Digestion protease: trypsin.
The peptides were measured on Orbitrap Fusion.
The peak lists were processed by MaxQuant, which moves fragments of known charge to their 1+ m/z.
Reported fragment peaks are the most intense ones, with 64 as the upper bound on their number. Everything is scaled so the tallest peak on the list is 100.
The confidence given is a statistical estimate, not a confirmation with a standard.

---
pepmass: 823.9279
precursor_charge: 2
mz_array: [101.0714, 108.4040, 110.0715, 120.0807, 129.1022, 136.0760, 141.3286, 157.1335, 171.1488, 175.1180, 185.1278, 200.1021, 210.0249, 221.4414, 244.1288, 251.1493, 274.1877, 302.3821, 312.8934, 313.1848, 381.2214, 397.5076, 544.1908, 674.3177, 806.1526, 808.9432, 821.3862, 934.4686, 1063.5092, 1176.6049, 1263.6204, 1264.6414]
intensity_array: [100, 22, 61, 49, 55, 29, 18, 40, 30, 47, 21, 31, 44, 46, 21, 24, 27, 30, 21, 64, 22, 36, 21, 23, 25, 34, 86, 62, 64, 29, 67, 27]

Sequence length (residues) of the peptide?
Length: 15 residues.

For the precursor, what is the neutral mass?
Neutral mass: 1645.841 Da; formula: (m/z − 1.00728) × 2.

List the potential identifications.
1) IAQASLELFNAQGER	0.99

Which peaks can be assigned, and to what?
101.0714 imm. Q; 120.0807 imm. F; 157.1335 a2; 175.1180 y1; 185.1278 b2; 200.1021 internal AQ; 313.1848 b3; 674.3177 y6; 821.3862 y7; 934.4686 y8; 1063.5092 y9; 1176.6049 y10; 1263.6204 y11

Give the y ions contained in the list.
y1, y6, y7, y8, y9, y10 and y11.

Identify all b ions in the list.
b2 and b3.

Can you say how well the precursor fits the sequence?
The calculated m/z comes out at 823.9285, for an error of -0.7 ppm.